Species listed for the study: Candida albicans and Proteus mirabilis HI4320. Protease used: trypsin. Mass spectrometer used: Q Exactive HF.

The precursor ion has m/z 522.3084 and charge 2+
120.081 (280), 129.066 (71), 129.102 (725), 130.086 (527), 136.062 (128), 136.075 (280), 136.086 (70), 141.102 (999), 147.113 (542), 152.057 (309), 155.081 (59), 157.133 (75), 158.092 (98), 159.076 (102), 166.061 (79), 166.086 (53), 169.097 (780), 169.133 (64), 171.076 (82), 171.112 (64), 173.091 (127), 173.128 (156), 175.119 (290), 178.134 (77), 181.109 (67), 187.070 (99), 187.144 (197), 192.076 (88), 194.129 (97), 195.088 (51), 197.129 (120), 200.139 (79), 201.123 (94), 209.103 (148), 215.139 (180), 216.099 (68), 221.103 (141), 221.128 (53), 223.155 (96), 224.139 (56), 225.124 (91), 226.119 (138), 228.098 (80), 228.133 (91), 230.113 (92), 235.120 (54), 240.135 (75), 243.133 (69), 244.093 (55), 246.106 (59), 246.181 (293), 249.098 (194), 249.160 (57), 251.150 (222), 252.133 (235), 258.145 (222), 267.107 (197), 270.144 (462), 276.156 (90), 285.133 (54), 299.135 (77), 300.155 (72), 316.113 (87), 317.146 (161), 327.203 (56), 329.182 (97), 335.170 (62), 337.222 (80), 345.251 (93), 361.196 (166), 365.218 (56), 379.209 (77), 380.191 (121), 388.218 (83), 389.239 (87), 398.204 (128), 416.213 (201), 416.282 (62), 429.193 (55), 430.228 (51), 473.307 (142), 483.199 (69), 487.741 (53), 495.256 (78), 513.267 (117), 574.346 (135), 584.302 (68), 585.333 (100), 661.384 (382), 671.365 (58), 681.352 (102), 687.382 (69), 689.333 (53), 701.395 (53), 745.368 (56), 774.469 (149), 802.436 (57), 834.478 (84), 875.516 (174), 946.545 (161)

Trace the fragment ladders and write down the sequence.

For the precursor at m/z 522.3084 in charge state 2+, the neutral mass is 1042.602 Da.

From the C-terminus, the y series, with water plus one proton (19.018) as its origin:
y1 147.113: +128.095 = K
y2 246.181: +99.068 = V
y3 345.251: +99.070 = V
y4 416.282: +71.031 = A
y5 473.307: +57.025 = G
y6 574.346: +101.039 = T
y7 661.384: +87.038 = S
y8 774.469: +113.085 = L/I
y9 875.516: +101.047 = T
y10 946.545: +71.029 = A
The last y ion falls 97.06 short of MH+, which corresponds to P

Stepping through the b ions from the N-terminus, beginning from a proton (1.007):
b2 169.097: +168.090 = a gap that could be A + P
b3 270.144: +101.047 = T

PATLSTGAVVK matches; calculated mass 1042.602 Da. Telling L from I takes more than these masses.

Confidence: 99%
What each peak is: a2 141.10, b2 169.10, y1-18 129.10, y1 147.11, y1-17 130.09, b3 270.14, y7 661.38, y2 246.18, b3-18 252.13, y9 875.52, y10 946.55, int. STGA 317.15, y8 774.47, y5 473.31, y6 574.35, b8-18 681.35, int. TGAV 329.18, y3 345.25, int. TGA 230.11, int. GAV 228.13, int. STG-18 228.10, y4 416.28, int. STG 246.11, b4-18 365.22, int. GAVV 327.20